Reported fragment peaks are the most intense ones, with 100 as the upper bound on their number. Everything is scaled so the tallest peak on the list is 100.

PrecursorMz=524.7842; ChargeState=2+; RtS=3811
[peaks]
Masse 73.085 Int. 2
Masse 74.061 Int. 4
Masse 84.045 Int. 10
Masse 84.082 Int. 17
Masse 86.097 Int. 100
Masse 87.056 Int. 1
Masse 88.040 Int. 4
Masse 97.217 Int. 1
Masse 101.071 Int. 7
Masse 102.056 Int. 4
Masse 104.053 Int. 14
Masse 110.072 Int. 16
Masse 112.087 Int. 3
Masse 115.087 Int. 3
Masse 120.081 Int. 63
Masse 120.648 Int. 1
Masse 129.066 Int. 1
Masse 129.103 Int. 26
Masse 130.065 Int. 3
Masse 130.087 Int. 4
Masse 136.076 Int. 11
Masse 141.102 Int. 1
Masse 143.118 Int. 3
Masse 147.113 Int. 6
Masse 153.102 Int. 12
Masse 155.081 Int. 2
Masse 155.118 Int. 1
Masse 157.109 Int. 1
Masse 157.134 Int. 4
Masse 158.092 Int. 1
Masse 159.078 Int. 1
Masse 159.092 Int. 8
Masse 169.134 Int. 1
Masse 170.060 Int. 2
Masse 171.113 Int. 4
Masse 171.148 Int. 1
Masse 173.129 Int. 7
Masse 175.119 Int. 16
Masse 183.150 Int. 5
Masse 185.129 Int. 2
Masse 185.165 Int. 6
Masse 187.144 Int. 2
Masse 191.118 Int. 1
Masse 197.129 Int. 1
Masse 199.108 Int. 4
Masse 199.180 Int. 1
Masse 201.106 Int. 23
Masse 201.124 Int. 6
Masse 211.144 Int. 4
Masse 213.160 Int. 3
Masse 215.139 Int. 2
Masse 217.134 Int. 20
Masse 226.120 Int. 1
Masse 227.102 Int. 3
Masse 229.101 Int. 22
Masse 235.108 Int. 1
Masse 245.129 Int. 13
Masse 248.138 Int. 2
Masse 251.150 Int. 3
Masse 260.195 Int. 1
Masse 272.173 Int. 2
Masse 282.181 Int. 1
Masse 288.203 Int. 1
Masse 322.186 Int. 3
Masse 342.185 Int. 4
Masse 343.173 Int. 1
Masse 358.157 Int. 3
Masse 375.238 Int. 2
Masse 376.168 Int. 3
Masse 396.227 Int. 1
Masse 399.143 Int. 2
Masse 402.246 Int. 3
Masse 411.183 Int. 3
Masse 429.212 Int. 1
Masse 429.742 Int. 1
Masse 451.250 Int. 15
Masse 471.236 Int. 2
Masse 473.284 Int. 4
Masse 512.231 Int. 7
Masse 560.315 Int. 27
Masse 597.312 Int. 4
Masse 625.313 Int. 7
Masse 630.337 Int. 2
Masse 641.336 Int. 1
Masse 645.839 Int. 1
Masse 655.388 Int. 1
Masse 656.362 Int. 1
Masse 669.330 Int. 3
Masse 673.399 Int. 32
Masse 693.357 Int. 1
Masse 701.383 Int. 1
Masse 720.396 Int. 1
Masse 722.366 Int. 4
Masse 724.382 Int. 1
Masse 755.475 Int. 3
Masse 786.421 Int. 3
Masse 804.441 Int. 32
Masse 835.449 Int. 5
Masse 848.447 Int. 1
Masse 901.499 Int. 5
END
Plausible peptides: {"FPMLSANLR": 0.99}
PTMs: none
Theoretical neutral mass: 1047.5535 Da
Explained intensity: 61%
Backbone bonds with an ion: 8 of 8
Protein's organism: Myxococcus xanthus
Precursor neutral mass: 1047.554 Da
Residues whose order the peaks leave open: none
Ions assigned: imm L/I = 86.10, imm F = 120.08, y6+ = 673.40, y7+ = 804.44, y5+ = 560.32, internal PM-CO = 201.11, internal PM = 229.10, a2+ = 217.13, y1+ = 175.12, y8++ = 451.25, imm M = 104.05, b2+ = 245.13, internal LS-CO = 173.13, internal LS = 201.12, y8+ = 901.50, internal PML = 342.19, y4+ = 473.28, imm R-NH3 = 112.09, b3-H2O+ = 358.16, y3+ = 402.25, b3+ = 376.17, y1-NH3+ = 158.09, internal SA = 159.08, y2+ = 288.20, y6-H2O+ = 655.39, imm N = 87.06, y1-H2O+ = 157.11

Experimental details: Species of origin: Myxococcus xanthus DK 1622. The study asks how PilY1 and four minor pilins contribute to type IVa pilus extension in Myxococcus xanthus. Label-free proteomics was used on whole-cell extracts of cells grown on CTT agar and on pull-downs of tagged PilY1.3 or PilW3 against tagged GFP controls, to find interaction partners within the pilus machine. The sample: strain: DK1622 derivative. Digestion protease: trypsin. The spectra were recorded on Q Exactive.